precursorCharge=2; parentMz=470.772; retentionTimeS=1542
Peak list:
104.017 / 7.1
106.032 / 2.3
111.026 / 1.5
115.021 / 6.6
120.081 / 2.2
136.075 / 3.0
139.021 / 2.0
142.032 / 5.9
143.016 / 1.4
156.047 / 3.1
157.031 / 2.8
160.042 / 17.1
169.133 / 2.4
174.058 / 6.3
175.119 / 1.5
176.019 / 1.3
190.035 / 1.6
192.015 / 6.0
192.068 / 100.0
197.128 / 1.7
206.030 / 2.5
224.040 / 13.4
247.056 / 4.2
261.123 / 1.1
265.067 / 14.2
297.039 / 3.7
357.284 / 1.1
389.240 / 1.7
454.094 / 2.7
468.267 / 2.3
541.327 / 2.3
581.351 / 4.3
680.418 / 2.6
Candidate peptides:
- YPVIGHVR [0.90]
Molecular formula: C44H69N13O10; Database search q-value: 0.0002; Neutral mass: 939.529 Da; Order not shown by the fragments: G5-V7
Explained peaks: 581.35 = y5+ | 136.08 = immonium Y | 680.42 = y6+ | 468.27 = y4+ | 389.24 = y7++ | 175.12 = y1+ | 261.12 = b2+

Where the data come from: Digested with trypsin. For these measurements the instrument was Q Exactive HF.